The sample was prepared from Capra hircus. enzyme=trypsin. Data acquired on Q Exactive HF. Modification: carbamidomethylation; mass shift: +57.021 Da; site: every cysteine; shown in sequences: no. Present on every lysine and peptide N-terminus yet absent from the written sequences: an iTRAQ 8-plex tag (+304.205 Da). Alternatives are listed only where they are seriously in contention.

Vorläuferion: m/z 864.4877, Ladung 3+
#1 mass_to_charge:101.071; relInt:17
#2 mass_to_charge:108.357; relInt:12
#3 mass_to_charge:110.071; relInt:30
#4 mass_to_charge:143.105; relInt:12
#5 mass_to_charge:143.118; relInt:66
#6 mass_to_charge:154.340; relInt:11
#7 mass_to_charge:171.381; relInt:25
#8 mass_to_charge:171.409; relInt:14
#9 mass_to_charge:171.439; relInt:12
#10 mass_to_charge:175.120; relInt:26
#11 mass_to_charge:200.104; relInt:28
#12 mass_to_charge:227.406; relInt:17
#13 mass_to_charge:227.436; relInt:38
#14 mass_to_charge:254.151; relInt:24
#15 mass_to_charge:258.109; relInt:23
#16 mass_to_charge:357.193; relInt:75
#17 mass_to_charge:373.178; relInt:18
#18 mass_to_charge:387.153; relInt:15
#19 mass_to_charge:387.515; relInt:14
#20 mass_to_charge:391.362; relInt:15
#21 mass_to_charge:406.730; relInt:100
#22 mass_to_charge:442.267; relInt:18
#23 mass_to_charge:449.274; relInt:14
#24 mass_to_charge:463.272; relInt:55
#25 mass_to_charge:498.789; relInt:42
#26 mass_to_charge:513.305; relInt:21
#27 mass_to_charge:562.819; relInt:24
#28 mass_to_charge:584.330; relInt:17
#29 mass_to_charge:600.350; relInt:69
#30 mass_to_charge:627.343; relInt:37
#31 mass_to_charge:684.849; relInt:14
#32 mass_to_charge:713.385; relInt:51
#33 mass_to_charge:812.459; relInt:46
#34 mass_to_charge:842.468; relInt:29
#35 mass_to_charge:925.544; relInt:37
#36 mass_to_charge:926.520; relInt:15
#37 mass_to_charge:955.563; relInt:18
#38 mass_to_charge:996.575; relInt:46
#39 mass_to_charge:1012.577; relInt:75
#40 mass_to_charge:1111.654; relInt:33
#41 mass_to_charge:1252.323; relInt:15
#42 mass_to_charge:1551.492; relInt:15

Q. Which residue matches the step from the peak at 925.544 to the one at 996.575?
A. Spacing 71.031 -> alanine (A), residue mass 71.037.

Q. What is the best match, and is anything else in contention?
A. HAAEVLAQENLVGLLEPINTR (0.99)

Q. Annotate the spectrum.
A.
imm. Q: 101.071
imm. H: 110.071
y1: 175.120
internal AQ: 200.104
internal QE: 258.109
b4++: 357.193
y3-NH3: 373.178
b5++: 406.730
b1: 442.267
b6++: 463.272
b7++: 498.789
b2: 513.305
b8++: 562.819
y5: 600.350
b9++: 627.343
b4: 713.385
b5: 812.459
y7: 842.468
b6: 925.544
y8: 955.563
b7: 996.575
y9: 1012.577
y10: 1111.654